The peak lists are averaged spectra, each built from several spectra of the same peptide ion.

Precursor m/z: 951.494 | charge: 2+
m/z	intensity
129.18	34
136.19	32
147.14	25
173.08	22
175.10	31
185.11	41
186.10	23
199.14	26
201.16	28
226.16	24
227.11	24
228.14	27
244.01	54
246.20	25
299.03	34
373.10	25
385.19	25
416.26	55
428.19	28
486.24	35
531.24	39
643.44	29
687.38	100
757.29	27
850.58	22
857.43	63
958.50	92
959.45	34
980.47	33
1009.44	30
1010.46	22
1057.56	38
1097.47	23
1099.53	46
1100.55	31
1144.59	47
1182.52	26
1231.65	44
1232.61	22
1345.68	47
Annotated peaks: 147.14: y1 +K, 246.20: y2 +V, 416.26: y4 +GL, 531.24: y5 +D, 687.38: y7 +GV, 857.43: y9 +GI, 958.50: y10 +T, 1057.56: y11 +V, 1144.59: y12 +S, 1231.65: y13 +S, 1345.68: y14 +N, 185.11: b2 +IA, 299.03: b3 +N, 428.19: b4 +E, 228.14: y2-H2O, 850.58: y17-H2O^2, 959.45: y10 isotope, 1232.61: y13 isotope
Putative peptide: IANEENSSVTGIGVDGLVK
Conf.: very strong
Theoretical neutral mass: 1900.9742 Da; Explained intensity: 55%; Order not shown by the fragments: I1-A2, G11-I12, G13-V14, G16-L17

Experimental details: Sample: Zea mays. The spectra were recorded with HCD fragmentation. The fragment scans are low resolution (about ±0.5 m/z).